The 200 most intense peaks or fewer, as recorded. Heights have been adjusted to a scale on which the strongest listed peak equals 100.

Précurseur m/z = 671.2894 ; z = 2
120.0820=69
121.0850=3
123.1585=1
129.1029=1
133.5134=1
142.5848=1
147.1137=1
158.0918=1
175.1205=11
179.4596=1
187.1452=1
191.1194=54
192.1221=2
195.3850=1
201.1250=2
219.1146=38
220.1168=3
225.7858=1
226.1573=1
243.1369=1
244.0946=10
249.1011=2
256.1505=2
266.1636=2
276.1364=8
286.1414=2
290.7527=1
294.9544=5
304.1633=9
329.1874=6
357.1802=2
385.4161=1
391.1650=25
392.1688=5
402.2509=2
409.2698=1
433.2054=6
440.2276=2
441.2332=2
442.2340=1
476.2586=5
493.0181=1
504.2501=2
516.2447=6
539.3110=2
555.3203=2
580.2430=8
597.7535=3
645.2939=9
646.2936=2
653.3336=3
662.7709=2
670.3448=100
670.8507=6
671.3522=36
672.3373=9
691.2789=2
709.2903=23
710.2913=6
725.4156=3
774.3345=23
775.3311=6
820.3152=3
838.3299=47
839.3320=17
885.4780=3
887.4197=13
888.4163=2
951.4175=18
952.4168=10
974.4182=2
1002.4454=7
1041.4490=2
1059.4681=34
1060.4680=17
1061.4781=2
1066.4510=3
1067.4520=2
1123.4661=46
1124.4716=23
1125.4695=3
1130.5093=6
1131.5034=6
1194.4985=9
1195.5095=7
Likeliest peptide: FAGDIEEM(ox)EER
Confidence in the match: 0.99
Mods: oxidation on M8 | Chemical formula: C55H84N14O23S | Monoisotopic mass: 1340.5554 Da | Precursor mass error: +6.6 ppm | Intensity explained: 73% | Protein match: Zinc phosphodiesterase ELAC protein 2 (ELAC2, Q9BQ52) | Residues: 771-781 | Species: Homo sapiens
Assigned peaks: 120.0820 immonium F, 121.0850 immonium F iso1, 158.0918 y(1)-NH3, 175.1205 y(1), 191.1194 a(2), 192.1221 a(2) iso1, 219.1146 b(2), 220.1168 b(2) iso1, 243.1369 int(IE), 244.0946 int(AGD), 276.1364 b(3), 286.1414 int(GDI), 304.1633 y(2), 357.1802 int(AGDI), 391.1650 b(4), 392.1688 b(4) iso1, 433.2054 y(3), 504.2501 b(5), 516.2447 y(4)-CH4SO, 580.2430 y(4), 597.7535 y(10)++, 662.7709 p-NH3++, 691.2789 y(5)-H2O, 709.2903 y(5), 710.2913 y(5) iso1, 774.3345 y(6)-CH4SO, 775.3311 y(6)-CH4SO iso1, 820.3152 y(6)-H2O, 838.3299 y(6), 839.3320 y(6) iso1, 887.4197 y(7)-CH4SO, 888.4163 y(7)-CH4SO iso1, 951.4175 y(7), 952.4168 y(7) iso1, 974.4182 b(9)-CH4SO, 1002.4454 y(8)-CH4SO, 1059.4681 y(9)-CH4SO, 1060.4680 y(9)-CH4SO iso1, 1061.4781 y(9)-CH4SO iso2, 1066.4510 y(8), 1067.4520 y(8) iso1, 1123.4661 y(9), 1124.4716 y(9) iso1, 1125.4695 y(9) iso2, 1130.5093 y(10)-CH4SO, 1131.5034 y(10)-CH4SO iso1, 1194.4985 y(10), 1195.5095 y(10) iso1

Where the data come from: The sample material stems from Homo sapiens. Precursors were fragmented using HCD.